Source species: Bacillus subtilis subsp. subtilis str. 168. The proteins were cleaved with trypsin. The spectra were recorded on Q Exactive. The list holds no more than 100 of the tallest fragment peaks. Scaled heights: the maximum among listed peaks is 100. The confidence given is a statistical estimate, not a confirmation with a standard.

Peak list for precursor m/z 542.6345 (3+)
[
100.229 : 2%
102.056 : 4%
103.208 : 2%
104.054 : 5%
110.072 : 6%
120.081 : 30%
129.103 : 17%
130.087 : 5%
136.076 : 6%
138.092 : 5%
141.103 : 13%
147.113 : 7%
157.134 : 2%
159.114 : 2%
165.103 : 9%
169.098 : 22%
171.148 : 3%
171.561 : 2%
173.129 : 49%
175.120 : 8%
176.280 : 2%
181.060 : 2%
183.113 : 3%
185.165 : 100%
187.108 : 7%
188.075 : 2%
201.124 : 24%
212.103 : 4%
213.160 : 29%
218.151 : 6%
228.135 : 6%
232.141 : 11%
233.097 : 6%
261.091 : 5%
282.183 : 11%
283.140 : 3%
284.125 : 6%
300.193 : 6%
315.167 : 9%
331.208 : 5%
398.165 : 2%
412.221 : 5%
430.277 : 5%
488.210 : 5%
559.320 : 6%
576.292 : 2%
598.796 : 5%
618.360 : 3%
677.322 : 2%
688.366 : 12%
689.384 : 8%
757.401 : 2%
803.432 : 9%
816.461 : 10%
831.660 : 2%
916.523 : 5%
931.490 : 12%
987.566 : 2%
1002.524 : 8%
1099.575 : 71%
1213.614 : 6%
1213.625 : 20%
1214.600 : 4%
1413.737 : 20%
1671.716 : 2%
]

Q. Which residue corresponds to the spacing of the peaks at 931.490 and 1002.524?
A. Between the peaks lies a gap of 71.034, matching alanine (A), for which the residue mass is 71.037.

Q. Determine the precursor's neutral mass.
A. Neutral mass: 1624.882 Da; formula: (m/z − 1.00728) × 3.

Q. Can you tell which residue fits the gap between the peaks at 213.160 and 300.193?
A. The gap comes to 87.033. The residue that fits is serine (S), residue mass 87.032.

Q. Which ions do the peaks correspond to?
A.
- a2, 185.165
- y10, 1099.575
- int. SI-CO, 173.129
- b2, 213.160
- int. SI, 201.124
- int. PA, 169.098
- y13, 1413.737
- int. PA-CO, 141.103
- y8, 931.490
- y6, 688.366
- b3-H2O, 282.183
- y2, 232.141
- y7, 816.461
- int. SIN, 315.167
- y9, 1002.524
- y1, 175.120
- int. VS, 187.108
- int. IN, 228.135
- y11, 1213.614
- int. PAD, 284.125
- y5, 559.320
- b3, 300.193
- y11-NH3²⁺, 598.796
- y4, 430.277
- int. SINP, 412.221
- y3, 331.208
- int. NP, 212.103
- imm E, 102.056
- int. NPA, 283.140
- int. SI-H2O, 183.113
- int. VS-CO, 159.114
- int. NPAD, 398.165

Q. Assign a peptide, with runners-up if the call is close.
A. IVSINPADKEEVVGR (firm, 99%)

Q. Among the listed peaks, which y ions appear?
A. y1, y2, y3, y4, y5, y6, y7, y8, y9, y10, y11 and y13.

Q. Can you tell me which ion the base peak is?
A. Peak m/z 185.165 -> a2: the first 2 residues (IV), charge 1+, minus CO.

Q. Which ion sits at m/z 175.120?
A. At m/z 175.120: y1, corresponding to the last residue (R), charge 1+.

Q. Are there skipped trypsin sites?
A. 1: after K9.